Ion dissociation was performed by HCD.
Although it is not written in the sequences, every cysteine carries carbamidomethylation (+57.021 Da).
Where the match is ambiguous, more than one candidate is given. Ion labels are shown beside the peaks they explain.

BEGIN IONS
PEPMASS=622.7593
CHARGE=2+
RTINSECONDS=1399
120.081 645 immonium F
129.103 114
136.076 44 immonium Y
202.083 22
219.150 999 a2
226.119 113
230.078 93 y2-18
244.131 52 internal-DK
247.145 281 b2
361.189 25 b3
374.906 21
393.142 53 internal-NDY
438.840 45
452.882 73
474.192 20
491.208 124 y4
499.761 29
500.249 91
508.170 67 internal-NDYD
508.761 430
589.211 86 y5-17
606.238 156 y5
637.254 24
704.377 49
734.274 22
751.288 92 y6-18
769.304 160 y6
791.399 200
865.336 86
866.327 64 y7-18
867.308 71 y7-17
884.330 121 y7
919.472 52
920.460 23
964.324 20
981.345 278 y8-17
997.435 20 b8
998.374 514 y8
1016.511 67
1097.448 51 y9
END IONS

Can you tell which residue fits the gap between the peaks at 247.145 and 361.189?
Gap of 114.044 observed, consistent with residue mass 114.043 for asparagine (N).

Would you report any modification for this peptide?
None to report.

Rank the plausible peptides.
FVNDYDKDND
Match probability: 99%